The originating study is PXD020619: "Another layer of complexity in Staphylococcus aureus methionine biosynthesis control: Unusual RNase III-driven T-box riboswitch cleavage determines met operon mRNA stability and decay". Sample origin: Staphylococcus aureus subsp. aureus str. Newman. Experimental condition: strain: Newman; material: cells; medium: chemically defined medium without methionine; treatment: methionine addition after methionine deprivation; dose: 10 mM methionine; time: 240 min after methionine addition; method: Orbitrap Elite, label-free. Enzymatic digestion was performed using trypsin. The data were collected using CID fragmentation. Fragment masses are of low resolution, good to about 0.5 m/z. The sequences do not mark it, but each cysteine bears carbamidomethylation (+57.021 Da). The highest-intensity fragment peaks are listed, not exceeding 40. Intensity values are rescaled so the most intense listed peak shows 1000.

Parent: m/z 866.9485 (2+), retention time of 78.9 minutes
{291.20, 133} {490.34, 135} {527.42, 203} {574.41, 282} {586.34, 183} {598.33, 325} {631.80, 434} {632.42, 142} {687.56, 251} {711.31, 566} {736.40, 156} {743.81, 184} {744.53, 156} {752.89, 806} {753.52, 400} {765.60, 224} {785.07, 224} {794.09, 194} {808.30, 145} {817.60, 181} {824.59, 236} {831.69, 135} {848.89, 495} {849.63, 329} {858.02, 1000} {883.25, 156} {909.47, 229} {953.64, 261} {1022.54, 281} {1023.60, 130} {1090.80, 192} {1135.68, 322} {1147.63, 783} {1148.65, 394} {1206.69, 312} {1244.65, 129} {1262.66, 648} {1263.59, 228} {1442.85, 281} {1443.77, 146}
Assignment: VELEN(+0.98)GHEILAHVSGK (98%)
Mods: deamidation on N5 | Theoretical neutral mass: 1731.8792 Da | Error: +1.9 ppm | Bond coverage: 13 of 15 | Taxon: Staphylococcus aureus | Order not shown by the fragments: L3-E4, H12-V13
Annotation:
- y3, 291.20
- y5, 527.42
- y6, 598.33
- y7, 711.31
- y8, 824.59
- y9, 953.64
- y10, 1090.80
- y11, 1147.63
- y11++, 574.41
- y12, 1262.66
- y12++, 631.80
- y14++, 752.89
- y15++, 817.60
- b5, 586.34
- b8, 909.47
- b9, 1022.54
- b10, 1135.68
- b11, 1206.69
- b13, 1442.85
- b14++, 765.60
- b15++, 794.09
- y12-H2O, 1244.65
- y13-H2O++, 687.56
- precursor-H2O++, 858.02
- b9 isotope, 1023.60
- y11 isotope, 1148.65
- y12 isotope, 1263.59
- b13 isotope, 1443.77